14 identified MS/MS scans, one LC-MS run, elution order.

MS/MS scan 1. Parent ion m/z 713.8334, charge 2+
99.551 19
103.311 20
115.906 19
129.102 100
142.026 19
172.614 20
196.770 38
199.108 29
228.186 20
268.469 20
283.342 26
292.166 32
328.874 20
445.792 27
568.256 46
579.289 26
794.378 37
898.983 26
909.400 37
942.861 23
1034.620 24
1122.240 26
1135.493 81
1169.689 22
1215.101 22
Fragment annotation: y11 at 1135.493, y11^2 at 568.256, y9 at 909.400, y8 at 794.378, b2 at 292.166, y5 at 579.289
Possible sequences: {"KYPEDGSAPYGSR": "90%"}
PTMs: none
Error: -0.1 ppm
Share of listed intensity explained: 33%
Cleavages seen: 4 of 12
Observed mass: 1425.652 Da
Order taken from the database: K1-Y2, P3-E4, G6-A8, P9-R13

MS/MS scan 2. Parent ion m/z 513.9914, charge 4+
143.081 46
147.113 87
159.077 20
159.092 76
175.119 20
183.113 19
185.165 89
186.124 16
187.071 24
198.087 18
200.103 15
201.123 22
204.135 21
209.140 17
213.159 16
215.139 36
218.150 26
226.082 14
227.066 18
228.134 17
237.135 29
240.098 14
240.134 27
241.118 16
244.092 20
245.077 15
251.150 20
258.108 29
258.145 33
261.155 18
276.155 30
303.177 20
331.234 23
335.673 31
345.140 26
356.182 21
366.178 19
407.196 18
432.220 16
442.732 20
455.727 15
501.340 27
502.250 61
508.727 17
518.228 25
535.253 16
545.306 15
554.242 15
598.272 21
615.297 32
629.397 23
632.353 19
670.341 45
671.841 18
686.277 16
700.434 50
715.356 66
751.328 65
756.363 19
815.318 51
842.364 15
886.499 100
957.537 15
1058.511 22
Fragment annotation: y1 at 147.113, immonium W at 159.092, y6 at 751.328, int(HVHQ) at 502.250, b2 at 258.145, b5 at 615.297, y2 at 276.155, b2-H2O at 240.134, int(QSE) at 345.140, y4-NH3 at 518.228, b5-NH3 at 598.272, y3 at 407.196, y8^2 at 508.727, y4 at 535.253, b2-NH3 at 241.118
Possible sequences: {"KELEDWHVHQSEQMEK": "99%"}
PTMs: none
Error: -0.3 ppm
Share of listed intensity explained: 30%
Cleavages seen: 8 of 15
Observed mass: 2051.936 Da
Order taken from the database: K1-E2, L3-D5, W6-V8, H9-Q10, S11-E12

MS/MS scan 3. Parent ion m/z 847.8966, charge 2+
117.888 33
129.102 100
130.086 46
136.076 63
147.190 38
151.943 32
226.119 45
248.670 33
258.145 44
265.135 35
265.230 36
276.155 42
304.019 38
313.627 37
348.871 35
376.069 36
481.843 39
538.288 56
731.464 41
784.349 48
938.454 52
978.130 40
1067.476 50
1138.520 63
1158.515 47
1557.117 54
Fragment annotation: y1-H2O at 129.102, immonium Y at 136.076, y10 at 1138.520, y4 at 538.288, y8 at 938.454, y9 at 1067.476, y1-NH3 at 130.086, y2-H2O at 258.145, y2 at 276.155
Possible sequences: {"GKENQAEAEAEYVEK": "90%"}
PTMs: none
Error: -0.5 ppm
Share of listed intensity explained: 44%
Cleavages seen: 5 of 14
Observed mass: 1693.779 Da
Order taken from the database: G1-Q5, A8-E11, Y12-V13, E14-K15

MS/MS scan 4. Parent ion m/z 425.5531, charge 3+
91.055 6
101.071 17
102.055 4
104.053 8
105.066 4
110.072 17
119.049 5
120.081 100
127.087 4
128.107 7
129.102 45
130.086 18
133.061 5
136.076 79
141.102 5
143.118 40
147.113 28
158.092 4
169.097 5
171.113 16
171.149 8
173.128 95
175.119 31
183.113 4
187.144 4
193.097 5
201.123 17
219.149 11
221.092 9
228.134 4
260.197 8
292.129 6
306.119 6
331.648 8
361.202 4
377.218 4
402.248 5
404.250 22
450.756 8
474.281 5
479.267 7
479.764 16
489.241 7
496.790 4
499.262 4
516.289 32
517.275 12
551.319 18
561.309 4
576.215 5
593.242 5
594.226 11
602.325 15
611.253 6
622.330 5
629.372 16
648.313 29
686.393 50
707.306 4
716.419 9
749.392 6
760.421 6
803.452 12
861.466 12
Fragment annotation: immonium F at 120.081, y1-H2O at 129.102, y1 at 147.113, y4 at 404.250, y1-NH3 at 130.086, y5 at 551.319, immonium H at 110.072, a1 at 101.071, b6-NH3 at 594.226, y2 at 260.197, b6 at 611.253, int(FGS) at 292.129, b3-NH3 at 306.119, b6-H2O at 593.242, a2 at 158.092, b7-NH3 at 707.306
Possible sequences: {"QGHSSNLFGSIK": "90%"}
PTMs: none
Error: -3.2 ppm
Share of listed intensity explained: 32%
Cleavages seen: 5 of 11
Observed mass: 1273.637 Da
Order taken from the database: Q1-N6, G9-S10

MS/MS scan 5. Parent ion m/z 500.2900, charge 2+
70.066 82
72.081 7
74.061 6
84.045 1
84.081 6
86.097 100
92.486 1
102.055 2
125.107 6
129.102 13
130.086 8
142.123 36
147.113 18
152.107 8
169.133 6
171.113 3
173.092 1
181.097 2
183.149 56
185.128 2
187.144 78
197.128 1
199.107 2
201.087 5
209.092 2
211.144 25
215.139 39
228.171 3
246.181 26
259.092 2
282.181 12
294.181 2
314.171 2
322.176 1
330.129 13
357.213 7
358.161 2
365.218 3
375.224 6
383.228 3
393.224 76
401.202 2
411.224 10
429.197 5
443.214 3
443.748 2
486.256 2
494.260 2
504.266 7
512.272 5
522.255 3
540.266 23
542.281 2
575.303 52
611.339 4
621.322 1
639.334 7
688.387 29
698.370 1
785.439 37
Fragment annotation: immonium L/I at 86.097, immonium P at 70.066, a2 at 187.144, y7^2 at 393.224, int(PL-CO) at 183.149, y5 at 575.303, b2 at 215.139, y7 at 785.439, y6 at 688.387, y2 at 246.181, int(PL) at 211.144, int(PLAEE) at 540.266, y1 at 147.113, y1-H2O at 129.102, int(AEE) at 330.129, int(PLA) at 282.181, int(PLAE) at 411.224, y1-NH3 at 130.086, y3-H2O at 357.213, int(PLAEEV) at 639.334, y4 at 504.266, immonium V at 72.081, immonium T at 74.061, immonium K-NH3 at 84.081, y3 at 375.224, int(AEEV) at 429.197, int(AE) at 201.087, int(TP-CO) at 171.113, int(LAEE) at 443.214, int(TPLA) at 383.228, y2-H2O at 228.171, int(EE) at 259.092, y8^2 at 443.748, y4-H2O at 486.256, int(LA) at 185.128, b3-H2O at 294.181, int(TP-H2O) at 181.097, int(TP) at 199.107, int(LAE) at 314.171, int(EEV) at 358.161, immonium E at 102.055, int(AE-CO) at 173.092, immonium E-H2O at 84.045, b2-H2O at 197.128
Possible sequences: {"ITPLAEEVK": "99%"}
PTMs: none
Error: +0.6 ppm
Share of listed intensity explained: 91%
Cleavages seen: 8 of 8
Observed mass: 998.565 Da
Order taken from the database: none

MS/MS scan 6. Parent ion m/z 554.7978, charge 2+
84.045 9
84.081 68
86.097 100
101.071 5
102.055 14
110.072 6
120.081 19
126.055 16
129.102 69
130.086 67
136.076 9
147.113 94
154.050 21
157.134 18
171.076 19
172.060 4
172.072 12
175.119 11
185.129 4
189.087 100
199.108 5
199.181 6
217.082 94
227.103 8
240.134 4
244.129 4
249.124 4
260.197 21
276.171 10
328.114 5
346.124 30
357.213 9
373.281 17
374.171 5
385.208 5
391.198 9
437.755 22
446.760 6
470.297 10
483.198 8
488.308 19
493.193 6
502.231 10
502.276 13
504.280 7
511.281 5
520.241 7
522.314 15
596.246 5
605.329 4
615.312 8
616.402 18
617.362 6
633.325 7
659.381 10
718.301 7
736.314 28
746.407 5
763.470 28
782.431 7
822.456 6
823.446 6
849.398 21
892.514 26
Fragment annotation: immonium L/I at 86.097, a2 at 189.087, b2 at 217.082, y1 at 147.113, y1-H2O at 129.102, immonium K-NH3 at 84.081, y1-NH3 at 130.086, b3 at 346.124, y6 at 763.470, b6 at 736.314, y7 at 892.514, y7-H2O^2 at 437.755, b7 at 849.398, y2 at 260.197, immonium F at 120.081, y4 at 488.308, y5 at 616.402, y3 at 373.281, immonium E at 102.055, y8-H2O^2 at 502.276, y4-H2O at 470.297, int(FK) at 276.171, int(FKD) at 391.198, immonium E-H2O at 84.045, int(KDI) at 357.213, int(EFKD) at 520.241, int(FKDI) at 504.280, b6-H2O at 718.301, y7^2 at 446.760, b4 at 493.193, y8^2 at 511.281, b3-H2O at 328.114, int(KD) at 244.129
Possible sequences: {"SEEFKDIIK": "99%"}
PTMs: none
Error: -0.1 ppm
Share of listed intensity explained: 79%
Cleavages seen: 8 of 8
Observed mass: 1107.581 Da
Order taken from the database: none

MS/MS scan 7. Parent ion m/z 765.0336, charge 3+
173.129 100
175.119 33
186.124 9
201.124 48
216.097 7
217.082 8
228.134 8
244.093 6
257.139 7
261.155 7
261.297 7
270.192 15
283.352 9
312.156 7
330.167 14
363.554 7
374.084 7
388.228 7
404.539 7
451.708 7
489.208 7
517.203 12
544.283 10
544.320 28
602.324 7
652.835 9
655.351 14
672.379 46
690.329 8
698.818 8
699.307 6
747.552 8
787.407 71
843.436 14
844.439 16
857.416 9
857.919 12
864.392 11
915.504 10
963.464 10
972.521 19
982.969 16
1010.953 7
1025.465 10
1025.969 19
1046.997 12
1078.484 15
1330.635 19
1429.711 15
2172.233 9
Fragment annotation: a2 at 173.129, y7 at 787.407, b2 at 201.124, y6 at 672.379, y1 at 175.119, y5 at 544.320, y9 at 972.521, y12 at 1330.635, b9 at 1078.484, y13 at 1429.711, y6-NH3 at 655.351, b3 at 330.167, y18^2 at 1046.997, int(ESYH) at 517.203, y15^2 M+1 at 857.919, b7 at 864.392, y8 at 915.504, b8 at 963.464, y15^2 at 857.416, int(GK) at 186.124, int(ES) at 217.082, y3 at 388.228, b3-H2O at 312.156, int(EN-CO) at 216.097, b6-H2O at 699.307, int(EN) at 244.093
Possible sequences: {"SLESYHFVDENGKDQGVNVR": "99%"}
PTMs: none
Error: +0.8 ppm
Share of listed intensity explained: 71%
Cleavages seen: 13 of 19
Observed mass: 2292.079 Da
Order taken from the database: S1-L2, S4-Y5, H6-F7, E10-N11, G16-V17, N18-V19

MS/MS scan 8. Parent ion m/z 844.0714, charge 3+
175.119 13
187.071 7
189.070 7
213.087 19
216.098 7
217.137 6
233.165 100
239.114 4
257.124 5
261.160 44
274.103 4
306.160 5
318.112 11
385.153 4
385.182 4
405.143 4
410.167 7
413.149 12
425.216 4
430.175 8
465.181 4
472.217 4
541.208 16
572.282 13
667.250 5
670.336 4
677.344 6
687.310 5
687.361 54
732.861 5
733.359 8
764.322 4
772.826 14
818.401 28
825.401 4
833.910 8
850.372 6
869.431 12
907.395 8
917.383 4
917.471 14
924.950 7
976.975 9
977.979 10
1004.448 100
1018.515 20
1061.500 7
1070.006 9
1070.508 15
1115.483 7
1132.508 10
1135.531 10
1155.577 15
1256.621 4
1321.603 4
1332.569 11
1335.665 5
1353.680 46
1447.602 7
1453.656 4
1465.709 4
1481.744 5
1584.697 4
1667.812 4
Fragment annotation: a2 at 233.165, y6 at 687.361, y12 at 1353.680, b2 at 261.160, y7 at 818.401, y9 at 1018.515, y10 at 1155.577, y20^2 M+1 at 1070.508, y8 at 917.471, y1 at 175.119, y16^2 at 869.431, int(MGE) at 318.112, y21^2 at 1135.531, y20^2 at 1070.006, y18^2 at 976.975, y15^2 at 833.910, y13-NH3^2 M+1 at 733.359, int(MG) at 189.070, y17-NH3^2 at 924.950, int(SQ) at 216.098, int(GE) at 187.071, y20-NH3^2 at 1061.500, y12^2 at 677.344, y13-NH3^2 at 732.861, y13 at 1481.744, int(QQ) at 257.124, y12-H2O at 1335.665, y2 at 306.160, y15-NH3^2 at 825.401, int(MGES) at 405.143, y6-NH3 at 670.336, y11 at 1256.621, int(QAGQ) at 385.182, int(GES) at 274.103, int(TH) at 239.114
Possible sequences: {"FIMGESQAGQQPTHTVMPGQVMR": "99%"}
PTMs: none
Error: -0.1 ppm
Share of listed intensity explained: 62%
Cleavages seen: 15 of 22
Observed mass: 2529.192 Da
Order taken from the database: F1-I2, G4-E5, S6-Q7, G9-Q10, P18-V21

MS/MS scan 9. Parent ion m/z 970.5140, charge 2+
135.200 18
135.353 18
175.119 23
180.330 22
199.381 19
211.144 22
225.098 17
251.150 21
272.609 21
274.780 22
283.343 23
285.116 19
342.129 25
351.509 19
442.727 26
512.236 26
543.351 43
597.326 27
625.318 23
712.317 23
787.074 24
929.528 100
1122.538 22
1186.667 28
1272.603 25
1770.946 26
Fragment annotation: y9 at 929.528, y5 at 543.351, y12 at 1186.667, a6 at 597.326, b5 at 512.236, int(PDE) at 342.129, b6 at 625.318, b2 at 211.144
Possible sequences: {"IPDEGLEASVPSTTPLVSK": "90%"}
PTMs: none
Error: -0.8 ppm
Share of listed intensity explained: 43%
Cleavages seen: 6 of 18
Observed mass: 1939.013 Da
Order taken from the database: I1-P2, D3-G5, A8-V10, P11-T14, P15-K19

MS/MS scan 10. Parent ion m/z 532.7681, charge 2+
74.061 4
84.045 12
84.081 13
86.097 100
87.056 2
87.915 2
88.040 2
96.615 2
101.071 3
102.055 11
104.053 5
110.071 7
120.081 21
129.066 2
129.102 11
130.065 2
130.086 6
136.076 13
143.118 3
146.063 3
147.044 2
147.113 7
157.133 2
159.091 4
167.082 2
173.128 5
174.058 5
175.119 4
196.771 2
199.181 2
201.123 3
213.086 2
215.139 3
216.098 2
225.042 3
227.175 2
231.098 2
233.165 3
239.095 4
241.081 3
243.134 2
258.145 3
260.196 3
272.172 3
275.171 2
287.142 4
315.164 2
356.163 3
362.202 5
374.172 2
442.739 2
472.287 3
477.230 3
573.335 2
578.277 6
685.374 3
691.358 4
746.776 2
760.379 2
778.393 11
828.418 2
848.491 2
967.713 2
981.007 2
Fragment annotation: immonium L/I at 86.097, immonium K-NH3 at 84.081, immonium Q-NH3 at 84.045, y1-H2O at 129.102, y7 at 778.393, y1 at 147.113, y5 at 578.277, y1-NH3 at 130.086, b1 at 174.058, int(IS-CO) at 173.128, y3 at 362.202, immonium M at 104.053, b2 at 287.142, y6 at 691.358, immonium T at 74.061, b3-H2O at 356.163, y4 at 477.230, int(LT) at 215.139, immonium Q at 101.071, a1 at 146.063, y2-NH3 at 258.145, int(IS) at 201.123, y7-H2O at 760.379, int(SQ) at 216.098, b3 at 374.172, y2 at 275.171, immonium D at 88.040
Possible sequences: {"[Acetyl]-MISLTDSQK": "99%"}
PTMs: acetylation on the N-terminus
Error: -0.3 ppm
Share of listed intensity explained: 64%
Cleavages seen: 8 of 8
Observed mass: 1063.522 Da
Order taken from the database: none

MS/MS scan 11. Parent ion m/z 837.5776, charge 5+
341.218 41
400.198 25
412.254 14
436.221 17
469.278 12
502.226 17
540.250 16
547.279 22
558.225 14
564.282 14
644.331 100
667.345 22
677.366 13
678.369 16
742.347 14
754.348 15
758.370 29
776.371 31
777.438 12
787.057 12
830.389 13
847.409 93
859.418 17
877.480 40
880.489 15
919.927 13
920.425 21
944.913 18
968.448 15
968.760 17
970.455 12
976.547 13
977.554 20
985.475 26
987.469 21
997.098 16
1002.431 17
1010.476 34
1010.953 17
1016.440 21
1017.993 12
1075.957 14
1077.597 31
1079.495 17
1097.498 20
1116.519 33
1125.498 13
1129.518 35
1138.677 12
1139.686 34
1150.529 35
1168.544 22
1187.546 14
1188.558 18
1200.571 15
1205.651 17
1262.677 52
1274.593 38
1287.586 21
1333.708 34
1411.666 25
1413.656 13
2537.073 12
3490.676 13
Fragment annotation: y4 at 644.331, b8 at 847.409, y10 at 1274.593, b11-H2O at 1150.529, b9 at 1010.476, y8 at 1116.519, b7 at 776.371, y5 at 758.370, y11 at 1411.666, b3 at 400.198, b11 at 1168.544, y3 at 547.279, b17^2 M+1 at 920.425, y7 at 987.469, b10 at 1097.498, y9 M+1 at 1188.558, y6 at 859.418, b10-H2O at 1079.495, b10-H2O^2 at 540.250, b18^2 at 968.448, y9 at 1187.546, b17^2 at 919.927, y7-NH3 at 970.455, b19^2 at 1017.993
Possible sequences: {"YVHTFGAAYSAIDGNRDPVFDAGSC[Carbamidomethyl]THSAEQTNPWWR": "99%"}
PTMs: carbamidomethylation on C25
Error: -3.6 ppm
Share of listed intensity explained: 47%
Cleavages seen: 18 of 36
Observed mass: 4182.852 Da
Order taken from the database: Y1-H3, T4-A7, I12-D17, F20-T26, W35-R37

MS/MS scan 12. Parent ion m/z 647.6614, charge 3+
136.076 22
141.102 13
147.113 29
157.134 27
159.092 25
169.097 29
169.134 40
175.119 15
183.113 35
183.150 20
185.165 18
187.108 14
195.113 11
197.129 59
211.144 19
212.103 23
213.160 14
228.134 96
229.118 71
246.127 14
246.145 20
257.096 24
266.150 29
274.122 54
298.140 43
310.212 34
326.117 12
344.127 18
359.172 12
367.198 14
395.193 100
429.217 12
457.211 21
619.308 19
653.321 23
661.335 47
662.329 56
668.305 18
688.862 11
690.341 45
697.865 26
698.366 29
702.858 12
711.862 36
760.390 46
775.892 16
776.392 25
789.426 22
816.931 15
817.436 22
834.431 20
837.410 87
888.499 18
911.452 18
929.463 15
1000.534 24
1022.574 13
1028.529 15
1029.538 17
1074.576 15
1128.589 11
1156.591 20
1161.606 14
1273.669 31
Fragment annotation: int(PPAE) at 395.193, y2-H2O at 228.134, y2-NH3 at 229.118, b12^2 at 662.329, b2 at 274.122, int(PAE) at 298.140, y11 at 1273.669, int(PPA) at 266.150, immonium W at 159.092, y8-H2O at 1000.534, b12-H2O^2 at 653.321, y2 at 246.145, y15^2 at 834.431, b6 at 668.305, a2 at 246.127
Possible sequences: {"LC[Carbamidomethyl]PPAEPGTFRPWSVQV": "90%"}
PTMs: carbamidomethylation on C2
Error: +0.5 ppm
Share of listed intensity explained: 35%
Cleavages seen: 4 of 16
Observed mass: 1939.962 Da
Order taken from the database: L1-C2, P3-E6, P7-P12, W13-V15, Q16-V17

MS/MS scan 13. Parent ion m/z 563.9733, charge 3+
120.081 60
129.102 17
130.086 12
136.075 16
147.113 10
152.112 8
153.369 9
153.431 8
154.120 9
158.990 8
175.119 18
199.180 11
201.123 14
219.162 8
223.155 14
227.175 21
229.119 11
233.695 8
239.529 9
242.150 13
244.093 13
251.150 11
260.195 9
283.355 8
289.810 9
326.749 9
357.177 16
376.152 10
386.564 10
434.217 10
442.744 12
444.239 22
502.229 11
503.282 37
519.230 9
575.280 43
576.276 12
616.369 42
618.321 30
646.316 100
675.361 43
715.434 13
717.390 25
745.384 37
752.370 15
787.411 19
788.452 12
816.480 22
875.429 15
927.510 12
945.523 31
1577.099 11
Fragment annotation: b6 at 646.316, b5 at 575.280, y5 at 616.369, b7 at 745.384, y4 at 503.282, y8 at 945.523, a6 at 618.321, a7 at 717.390, y7 at 816.480, b4 at 444.239, y1-H2O at 129.102, int(INE) at 357.177, int(TV) at 201.123, y6 at 715.434, int(NE) at 244.093, y1-NH3 at 130.086, y8-H2O at 927.510, int(VE) at 229.119, y1 at 147.113, y2 at 260.195
Possible sequences: {"RGVMMAVETVINELK": "99%"}
PTMs: none
Error: +1.6 ppm
Share of listed intensity explained: 54%
Cleavages seen: 10 of 14
Observed mass: 1688.898 Da
Order taken from the database: R1-M4, N12-E13

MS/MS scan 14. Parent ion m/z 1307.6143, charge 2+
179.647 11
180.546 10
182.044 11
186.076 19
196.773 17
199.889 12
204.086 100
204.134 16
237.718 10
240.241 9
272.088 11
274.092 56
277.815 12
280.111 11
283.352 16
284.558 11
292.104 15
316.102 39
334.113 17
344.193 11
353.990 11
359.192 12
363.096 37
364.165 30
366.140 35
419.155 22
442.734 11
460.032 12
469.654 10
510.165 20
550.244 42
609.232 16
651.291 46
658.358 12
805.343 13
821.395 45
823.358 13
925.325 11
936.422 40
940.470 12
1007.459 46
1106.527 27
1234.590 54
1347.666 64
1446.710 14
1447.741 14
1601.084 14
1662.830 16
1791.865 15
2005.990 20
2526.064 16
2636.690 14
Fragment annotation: y13 at 1347.666, y12 at 1234.590, y5 at 651.291, y9 at 1007.459, y7 at 821.395, y4 at 550.244, y8 at 936.422, b3 at 363.096, y3 at 364.165, y10 at 1106.527, y19 at 2005.990, b4 at 510.165, b5 at 609.232, y2 at 204.134, y17 at 1791.865, b7 at 823.358
Possible sequences: {"SDC[Carbamidomethyl]FVTLEDTVLGAVADGLTWC[Carbamidomethyl]GK": "99%"}
PTMs: carbamidomethylation on C3 and carbamidomethylation on C22
Error: +1.9 ppm
Share of listed intensity explained: 45%
Cleavages seen: 14 of 23
Observed mass: 2613.214 Da
Order taken from the database: S1-C3, T6-L7, E8-V11, G13-A14, G18-L19, G23-K24

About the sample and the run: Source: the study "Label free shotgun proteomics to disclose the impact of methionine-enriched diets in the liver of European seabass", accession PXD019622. The sample was prepared from Dicentrarchus labrax. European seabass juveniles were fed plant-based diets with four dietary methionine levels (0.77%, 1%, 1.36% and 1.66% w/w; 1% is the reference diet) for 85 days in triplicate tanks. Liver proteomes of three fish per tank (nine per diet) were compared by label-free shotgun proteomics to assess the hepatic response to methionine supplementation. Recorded for this sample: material: liver; time: 85 days of feeding. Peptides were generated by digestion with trypsin. Measured on Q Exactive.